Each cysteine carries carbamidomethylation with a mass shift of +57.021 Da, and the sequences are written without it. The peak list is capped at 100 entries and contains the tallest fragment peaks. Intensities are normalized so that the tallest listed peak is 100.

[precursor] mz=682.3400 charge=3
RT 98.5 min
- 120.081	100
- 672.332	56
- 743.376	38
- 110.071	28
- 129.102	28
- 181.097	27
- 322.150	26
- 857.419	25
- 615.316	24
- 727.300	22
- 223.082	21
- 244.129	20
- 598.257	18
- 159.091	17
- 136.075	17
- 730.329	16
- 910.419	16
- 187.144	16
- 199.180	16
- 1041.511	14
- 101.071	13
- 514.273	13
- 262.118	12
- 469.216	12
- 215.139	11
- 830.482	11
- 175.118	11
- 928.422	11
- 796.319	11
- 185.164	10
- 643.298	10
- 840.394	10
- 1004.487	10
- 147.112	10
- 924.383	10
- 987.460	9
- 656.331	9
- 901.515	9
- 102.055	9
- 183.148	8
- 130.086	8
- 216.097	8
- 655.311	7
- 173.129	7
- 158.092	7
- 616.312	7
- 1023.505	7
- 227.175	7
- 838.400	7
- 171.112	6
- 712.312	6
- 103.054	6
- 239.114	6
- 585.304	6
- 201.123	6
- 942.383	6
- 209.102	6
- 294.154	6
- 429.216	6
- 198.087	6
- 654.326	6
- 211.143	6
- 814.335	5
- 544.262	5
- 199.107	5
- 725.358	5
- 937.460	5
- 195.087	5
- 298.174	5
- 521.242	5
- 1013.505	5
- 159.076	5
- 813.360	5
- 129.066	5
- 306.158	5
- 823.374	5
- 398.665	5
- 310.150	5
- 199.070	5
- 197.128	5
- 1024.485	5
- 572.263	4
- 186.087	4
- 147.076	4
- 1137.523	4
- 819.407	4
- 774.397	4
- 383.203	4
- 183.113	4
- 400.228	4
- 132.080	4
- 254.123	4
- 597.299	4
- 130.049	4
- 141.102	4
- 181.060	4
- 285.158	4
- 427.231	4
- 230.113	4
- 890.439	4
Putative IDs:
1. WFTHASPTLFNAGTNRPQ	99%
Modified residues: none; Chemical formula: C93H133N27O26; Explained intensity: 62%; From protein: Ribonucleoside-diphosphate reductase large subunit (RRM1, P23921); Species: Homo sapiens; Neutral mass: 2043.998 Da; Residues whose order the peaks leave open: W1-H4, P7-T8
Peak labels: 101.071 is imm. Q, 110.071 is imm. H, 120.081 is imm. F, 129.066 is y1-18, 130.049 is y1-17, 147.076 is y1, 158.092 is int. NA-28, 159.076 is int. AS, 159.091 is imm. W, 171.112 is int. PT-28, 181.097 is int. PT-18, 186.087 is int. NA, 187.144 is int. TL-28, 197.128 is int. TL-18, 198.087 is int. TN-18, 199.107 is int. PT, 209.102 is int. HA, 215.139 is int. TL, 216.097 is int. TN, 230.113 is int. AGT, 239.114 is int. TH, 244.129 is y2, 262.118 is int. FN, 306.158 is a2, 310.150 is int. THA, 322.150 is b5^2, 383.203 is y3-17, 400.228 is y3, 429.216 is y8^2, 514.273 is y4, 544.262 is a4, 572.263 is b4, 597.299 is y5-18, 615.316 is y5, 643.298 is b5, 654.326 is y6-18, 655.311 is y6-17, 672.332 is y6, 712.312 is b6-18, 725.358 is y7-18, 730.329 is b6, 743.376 is y7, 840.394 is y8-17, 857.419 is y8, 910.419 is b8-18, 928.422 is b8, 987.460 is y9-17, 1004.487 is y9, 1023.505 is b9-18, 1041.511 is b9

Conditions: The sample originates from Homo sapiens. Conditions of this sample: strain: ZR-75-1; material: cultured breast cancer cells; health: breast carcinoma cell line; method: label-free LC-MS/MS, Q Exactive. MS2 fragmentation method: HCD.